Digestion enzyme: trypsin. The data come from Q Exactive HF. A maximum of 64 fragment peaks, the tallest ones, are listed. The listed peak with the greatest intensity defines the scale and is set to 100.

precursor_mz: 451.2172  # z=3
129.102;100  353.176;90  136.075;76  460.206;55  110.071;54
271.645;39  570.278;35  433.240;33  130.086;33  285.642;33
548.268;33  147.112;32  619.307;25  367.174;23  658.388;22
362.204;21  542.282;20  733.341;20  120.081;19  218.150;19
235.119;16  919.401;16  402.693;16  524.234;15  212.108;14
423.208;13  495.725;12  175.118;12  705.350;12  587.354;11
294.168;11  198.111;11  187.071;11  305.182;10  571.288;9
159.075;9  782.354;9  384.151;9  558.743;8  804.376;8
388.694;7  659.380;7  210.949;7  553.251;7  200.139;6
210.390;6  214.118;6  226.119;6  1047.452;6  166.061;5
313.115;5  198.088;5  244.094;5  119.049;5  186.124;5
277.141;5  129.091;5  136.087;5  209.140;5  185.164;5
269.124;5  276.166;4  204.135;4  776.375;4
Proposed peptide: HREFYADAGSAK
Probability correct: 99%
Mods: none; Precursor mass error: -1.4 ppm; Bonds covered: 10 of 11; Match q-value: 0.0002
Peaks accounted for: 129.102: y1-H2O; 136.075: imm. Y; 460.206: b7^2; 110.071: imm. H; 570.278: b4; 433.240: y5; 130.086: y1-NH3; 285.642: b4^2; 548.268: y6; 147.112: y1; 619.307: y7; 367.174: b5^2; 362.204: y4; 542.282: a4; 733.341: b5; 120.081: imm. F; 218.150: y2; 919.401: b7; 402.693: b6^2; 524.234: b9^2; 212.108: b3^2; 423.208: b3; 495.725: b8^2; 705.350: a5; 294.168: b2; 187.071: internal AD; 305.182: y3; 159.075: internal SA; 558.743: b10-H2O^2; 804.376: b6; 553.251: b4-NH3; 200.139: y2-H2O; 1047.452: b9; 244.094: internal DAG; 277.141: b2-NH3